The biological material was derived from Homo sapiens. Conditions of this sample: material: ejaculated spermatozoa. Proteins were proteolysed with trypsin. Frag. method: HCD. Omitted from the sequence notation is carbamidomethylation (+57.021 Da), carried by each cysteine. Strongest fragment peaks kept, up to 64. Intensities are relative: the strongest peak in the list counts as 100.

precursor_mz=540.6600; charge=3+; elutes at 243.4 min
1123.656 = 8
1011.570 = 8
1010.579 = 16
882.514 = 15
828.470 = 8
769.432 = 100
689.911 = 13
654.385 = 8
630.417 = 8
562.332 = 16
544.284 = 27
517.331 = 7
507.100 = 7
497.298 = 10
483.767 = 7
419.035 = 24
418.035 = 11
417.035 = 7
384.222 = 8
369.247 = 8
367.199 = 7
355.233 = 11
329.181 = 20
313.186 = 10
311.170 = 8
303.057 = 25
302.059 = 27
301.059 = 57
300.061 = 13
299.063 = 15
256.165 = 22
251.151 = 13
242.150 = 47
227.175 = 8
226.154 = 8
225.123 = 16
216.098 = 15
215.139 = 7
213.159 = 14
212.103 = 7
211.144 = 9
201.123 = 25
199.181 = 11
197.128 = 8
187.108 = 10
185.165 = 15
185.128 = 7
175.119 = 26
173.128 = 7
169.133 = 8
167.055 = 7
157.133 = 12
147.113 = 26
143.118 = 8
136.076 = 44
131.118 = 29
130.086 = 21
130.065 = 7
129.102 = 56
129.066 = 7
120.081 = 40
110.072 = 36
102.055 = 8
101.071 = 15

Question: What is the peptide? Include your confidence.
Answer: IQAAIIQIPKPASNR (prob. 0.99)

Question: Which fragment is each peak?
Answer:
175.119	y1+
544.284	y5+
769.432	y7+
882.514	y8+
1010.579	y9+
1123.656	y10+
562.332	y10++
654.385	y12++
689.911	y13++
242.150	b2+
313.186	b3+
384.222	b4+
225.123	b2-NH3+
367.199	b4-NH3+
256.165	internal-AAI
355.233	internal-IIQ
369.247	internal-AAII
101.071	imm(Q)

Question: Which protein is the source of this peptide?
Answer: Sperm flagellar protein 2 (SPEF2, Q9C093), residues 210 to 224.

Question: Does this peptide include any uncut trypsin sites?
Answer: Missed sites: 0.